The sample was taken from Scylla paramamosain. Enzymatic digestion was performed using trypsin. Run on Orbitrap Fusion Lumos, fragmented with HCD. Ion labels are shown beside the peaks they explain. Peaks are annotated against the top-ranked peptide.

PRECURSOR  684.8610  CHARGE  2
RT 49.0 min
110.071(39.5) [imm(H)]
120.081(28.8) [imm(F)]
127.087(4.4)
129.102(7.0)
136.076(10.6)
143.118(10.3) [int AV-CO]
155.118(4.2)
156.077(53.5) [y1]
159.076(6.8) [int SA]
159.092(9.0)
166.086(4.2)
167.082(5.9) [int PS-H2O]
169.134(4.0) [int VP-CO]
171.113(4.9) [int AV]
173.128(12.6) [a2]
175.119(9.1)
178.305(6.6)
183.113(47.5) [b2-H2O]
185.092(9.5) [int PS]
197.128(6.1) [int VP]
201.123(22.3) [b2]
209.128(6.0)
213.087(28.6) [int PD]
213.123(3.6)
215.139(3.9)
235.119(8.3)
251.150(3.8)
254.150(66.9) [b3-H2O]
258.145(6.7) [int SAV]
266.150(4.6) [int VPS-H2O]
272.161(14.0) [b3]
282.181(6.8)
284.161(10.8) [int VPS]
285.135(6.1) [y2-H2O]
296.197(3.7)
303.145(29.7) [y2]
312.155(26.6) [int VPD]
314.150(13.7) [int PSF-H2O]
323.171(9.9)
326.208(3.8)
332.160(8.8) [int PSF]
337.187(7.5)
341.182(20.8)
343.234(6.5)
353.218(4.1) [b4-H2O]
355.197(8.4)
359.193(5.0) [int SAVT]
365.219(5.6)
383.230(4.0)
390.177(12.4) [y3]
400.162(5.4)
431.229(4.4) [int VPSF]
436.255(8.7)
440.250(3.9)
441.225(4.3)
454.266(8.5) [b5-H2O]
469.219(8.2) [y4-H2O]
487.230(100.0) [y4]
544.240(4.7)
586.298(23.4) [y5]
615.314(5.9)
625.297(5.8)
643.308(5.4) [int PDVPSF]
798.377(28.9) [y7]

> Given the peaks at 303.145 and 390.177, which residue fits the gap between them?
Here the gap is 87.032, a match for serine (S) with its residue mass of 87.032.

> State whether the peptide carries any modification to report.
The answer is no.

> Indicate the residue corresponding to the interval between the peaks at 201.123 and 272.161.
gap=71.038; residue=alanine (A); residue mass=71.037

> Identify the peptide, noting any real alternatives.
LSAVTVPDVPSFH (high)

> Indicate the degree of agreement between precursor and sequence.
From the calculated m/z, 684.8615, an error of -0.8 ppm follows.

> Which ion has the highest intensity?
The peak at m/z 487.230 is y4: the last 4 residues (PSFH), charge 1+.

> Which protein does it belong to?
Hemocyanin subunit 1 (A0A0U1ZVT9), residues 548 to 560.